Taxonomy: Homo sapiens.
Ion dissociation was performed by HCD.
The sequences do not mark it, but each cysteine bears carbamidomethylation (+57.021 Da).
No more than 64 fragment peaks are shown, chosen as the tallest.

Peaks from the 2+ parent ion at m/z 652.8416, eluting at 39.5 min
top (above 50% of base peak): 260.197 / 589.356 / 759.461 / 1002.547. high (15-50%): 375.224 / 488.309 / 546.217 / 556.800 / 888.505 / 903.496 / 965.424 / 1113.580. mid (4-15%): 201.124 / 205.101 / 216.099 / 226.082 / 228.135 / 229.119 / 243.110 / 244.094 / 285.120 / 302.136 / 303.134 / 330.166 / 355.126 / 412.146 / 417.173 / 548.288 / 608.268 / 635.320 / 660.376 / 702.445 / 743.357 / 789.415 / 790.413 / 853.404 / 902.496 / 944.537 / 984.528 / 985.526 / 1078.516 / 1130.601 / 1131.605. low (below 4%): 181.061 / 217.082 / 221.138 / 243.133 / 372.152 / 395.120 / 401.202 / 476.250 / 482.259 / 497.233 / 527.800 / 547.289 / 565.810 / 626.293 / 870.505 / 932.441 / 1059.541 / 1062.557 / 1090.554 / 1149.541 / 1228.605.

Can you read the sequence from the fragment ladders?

Since the precursor at m/z 652.8416 has charge 2+, its neutral mass is 1303.669 Da.

y ladder (C-terminus first), start = water + proton (19.018):
y2 260.197: +241.179 = a gap that fits K + L/I (order open)
y3 375.224: +115.027 = D
y4 488.309: +113.085 = L/I
y5 589.356: +101.047 = T
y6 702.445: +113.089 = L/I
y7 759.461: +57.016 = G
y8 888.505: +129.044 = E
y9 1002.547: +114.042 = N
y10 1130.601: +128.054 = Q
Spacing between the final y ion and MH+: 174.07 = tentatively S + S

The b series goes from the N-terminus, and its starting value is a proton (1.007):
b 417.173: +416.166 = residues left unassigned
b 546.217: +129.044 = E

The steps fix [174.07]QNEGLTLD[241.179], where a mass stands for residues that they leave open. L is written for L/I.

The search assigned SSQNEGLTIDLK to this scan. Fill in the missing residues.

174.07 Da is SS, whose residues add up to 174.064.
241.179 Da is LK, whose residues add up to 241.179.
Total: 1303.662 Da calculated, 1303.669 Da from the precursor.

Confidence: 99%
Peak labels: {"y2+": 260.197, "y3+": 375.224, "y4+": 488.309, "y5+": 589.356, "y6+": 702.445, "y7+": 759.461, "y8+": 888.505, "y9+": 1002.547, "y10+": 1130.601, "y10++": 565.810, "b4+": 417.173, "b5+": 546.217, "y9-H2O+": 984.528, "y9-NH3+": 985.526, "y10-NH3+": 1113.580, "y10-H2O++": 556.800, "b3-H2O+": 285.120, "ID-CO internal": 201.124, "SQ internal": 216.099, "NE-H2O internal": 226.082, "ID internal": 229.119, "QN internal": 243.110, "NE internal": 244.094, "TID internal": 330.166, "QNE internal": 372.152, "EGLT internal": 401.202}